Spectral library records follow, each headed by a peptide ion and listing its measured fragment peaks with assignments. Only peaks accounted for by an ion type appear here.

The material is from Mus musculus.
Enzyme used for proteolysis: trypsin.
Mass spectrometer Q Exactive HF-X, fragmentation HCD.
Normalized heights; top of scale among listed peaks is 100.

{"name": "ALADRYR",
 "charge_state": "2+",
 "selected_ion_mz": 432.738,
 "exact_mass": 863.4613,
 "productMz": [86.097,112.087,157.134,175.119,185.129,338.183,340.679,388.707,397.219,527.294,592.284,663.321],
 "RelativeIntensity": [48.4,10.9,100.0,36.3,40.2,7.6,6.6,7.3,17.8,6.1,9.1,29.1],
 "label": ["imm(L/I)","imm(R-NH3)","a2","y1","b2","y2","y5²⁺","y6-NH3²⁺","y6²⁺","b5","y4-NH3","y5-NH3"]}
Confidence: highly likely

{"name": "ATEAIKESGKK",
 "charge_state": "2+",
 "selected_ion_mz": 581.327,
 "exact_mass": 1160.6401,
 "productMz": [84.082,102.056,129.103,130.087,145.098,147.113,155.082,173.093,284.124,302.135,373.173,419.262,430.764,486.277,495.287,530.293,545.811,548.307,572.324,676.400,743.397,789.489,860.520,989.564],
 "RelativeIntensity": [36.5,16.9,100.0,24.7,27.5,44.4,23.7,41.4,25.0,26.6,39.1,16.5,16.1,21.2,24.8,16.2,31.0,19.0,39.8,45.8,11.2,27.1,23.4,19.1],
 "label": ["imm(K-NH3)","imm(E)","y1-H2O","y1-NH3","a2","y1","b2-H2O","b2","b3-H2O","b3","b4","y4","y8²⁺","y9-H2O²⁺","y9²⁺","y5-H2O","y10²⁺","y5","precursor-H2O²⁺","y6","b7","y7","y8","y9"]}
Confidence: almost certain

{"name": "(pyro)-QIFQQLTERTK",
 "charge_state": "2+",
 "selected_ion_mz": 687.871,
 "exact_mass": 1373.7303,
 "productMz": [101.071,120.081,129.102,248.163,372.194,628.310,634.349,747.431,875.497],
 "RelativeIntensity": [10.9,52.0,100.0,6.1,9.2,6.7,11.2,16.9,12.0],
 "label": ["imm(Q)","imm(F)","y1-H2O","y2","b3","b5","y5","y6","y7"]}
Confidence: almost certain